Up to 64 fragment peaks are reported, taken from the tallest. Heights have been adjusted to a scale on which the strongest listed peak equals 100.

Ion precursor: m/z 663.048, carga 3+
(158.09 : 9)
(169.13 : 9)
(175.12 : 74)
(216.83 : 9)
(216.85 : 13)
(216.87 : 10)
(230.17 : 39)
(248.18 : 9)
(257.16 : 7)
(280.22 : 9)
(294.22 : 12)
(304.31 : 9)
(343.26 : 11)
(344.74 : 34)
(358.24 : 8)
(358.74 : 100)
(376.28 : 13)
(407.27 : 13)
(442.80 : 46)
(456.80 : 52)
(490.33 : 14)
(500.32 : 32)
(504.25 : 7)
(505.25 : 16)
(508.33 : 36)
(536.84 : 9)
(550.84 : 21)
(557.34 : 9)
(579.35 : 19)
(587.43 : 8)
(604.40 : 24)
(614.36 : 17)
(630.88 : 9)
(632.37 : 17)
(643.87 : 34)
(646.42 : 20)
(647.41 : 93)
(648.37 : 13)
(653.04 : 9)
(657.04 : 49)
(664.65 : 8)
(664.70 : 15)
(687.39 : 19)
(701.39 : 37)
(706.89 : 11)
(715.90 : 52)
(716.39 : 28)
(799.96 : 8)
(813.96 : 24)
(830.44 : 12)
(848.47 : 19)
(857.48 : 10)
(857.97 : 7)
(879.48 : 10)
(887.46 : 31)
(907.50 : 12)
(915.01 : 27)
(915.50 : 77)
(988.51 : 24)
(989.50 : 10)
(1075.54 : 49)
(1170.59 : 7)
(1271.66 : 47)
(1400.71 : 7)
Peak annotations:
| m/z | ion |
|---|---|
| 175.12 | y1 +R |
| 557.34 | y5 |
| 614.36 | y6 +G |
| 701.39 | y7 +S |
| 830.44 | y8 +E |
| 887.46 | y9 +G |
| 988.51 | y10 +T |
| 1075.54 | y11 +S |
| 1271.66 | y13 +PV |
| 1400.71 | y14 +E |
| 587.43 | b1 +(tmt)-K(tmt) |
| 294.22 | b1^2 |
| 358.74 | b2^2 +E |
| 407.27 | b3^2 +P |
| 456.80 | b4^2 +V |
| 500.32 | b5^2 +S |
| 550.84 | b6^2 +T |
| 579.35 | b7^2 +G |
| 643.87 | b8^2 +E |
| 687.39 | b9^2 +S |
| 715.90 | b10^2 +G |
| 813.96 | b12^2 +PV |
| 857.48 | b13^2 +S |
| 158.09 | y1-NH3 |
| 257.16 | y2-NH3 |
| 706.89 | b10-H2O^2 |
| 848.47 | b13-H2O^2 |
| 657.04 | p-H2O^3 |
| 230.17 | cleaved tag |
Matches:
* (tmt)-K(tmt)EPVSTGESGPVSVR (very strong, 99%)
Modified residues: a TMT 6/10/11-plex tag on the N-terminus and a TMT 6/10/11-plex tag on K1
Calculated mass: 1986.1151 Da
Matched intensity: 56%
Cleavages seen: 13 of 14
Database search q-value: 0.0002
From protein: G protein-regulated inducer of neurite outgrowth 1 (Gprin1, A0A8I6AJM0)
Species: Rattus norvegicus
Precursor neutral mass: 1986.122 Da
Order taken from the database: P11-V12

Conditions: The sample was sourced from Rattus norvegicus. Recorded for this sample: material: adenohypophysis; multiplexed conditions: negative control and GnRH (gonadorelin) treated. Protease for the digest: trypsin. Fragmentation was carried out by HCD, with Q Exactive HF as the instrument.